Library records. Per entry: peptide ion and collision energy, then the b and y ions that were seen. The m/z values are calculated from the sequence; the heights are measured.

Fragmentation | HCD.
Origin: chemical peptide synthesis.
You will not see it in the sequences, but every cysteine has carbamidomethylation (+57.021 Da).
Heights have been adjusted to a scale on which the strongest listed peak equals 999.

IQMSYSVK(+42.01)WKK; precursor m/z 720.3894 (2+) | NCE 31
147.113  90 (y1)
242.150  999 (b2)
275.208  90 (y2)
373.190  80 (b3)
461.287  190 (y3)
490.782  10 (y7++)
534.298  40 (y8++)
599.818  130 (y9++)
631.393  210 (y4)
663.847  120 (y10++)
730.461  110 (y5)
817.493  300 (y6)
980.556  230 (y7)
1067.588  579 (y8)
1198.629  949 (y9)
1326.688  30 (y10)

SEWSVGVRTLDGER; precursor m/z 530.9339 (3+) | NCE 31
175.119  70 (y1)
217.082  160 (b2)
361.183  130 (y3)
403.161  10 (b3)
423.725  20 (y7++)
473.259  20 (y8++)
476.210  20 (y4)
501.770  230 (y9++)
551.304  150 (y10++)
594.820  559 (y11++)
687.860  999 (y12++)
690.342  20 (y6)
752.381  20 (y13++)

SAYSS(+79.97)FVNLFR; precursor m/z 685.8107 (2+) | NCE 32
159.076  370 (b2)
175.119  350 (y1)
322.140  160 (b3)
322.187  340 (y2)
435.271  240 (y3)
549.314  999 (y4)
648.383  709 (y5)
795.451  500 (y6)
962.450  270 (y7)
1049.482  250 (y8)

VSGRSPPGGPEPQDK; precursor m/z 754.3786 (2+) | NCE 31
147.113  80 (y1)
244.129  20 (b3)
262.140  170 (y2)
390.198  30 (y3)
400.230  120 (b4)
487.251  829 (y4)
511.257  50 (b11++)
559.783  30 (b12++)
584.315  20 (b6)
623.812  30 (b13++)
661.328  60 (y13++)
681.326  50 (b14++)
704.844  110 (y14++)
713.346  50 (y6)
738.389  110 (b8)
770.368  50 (y7)
795.411  120 (b9)
892.464  30 (b10)
924.442  80 (y9)
1021.506  999 (b11)
1108.527  50 (y11)
1118.559  30 (b12)
1246.617  80 (b13)
1361.644  140 (b14)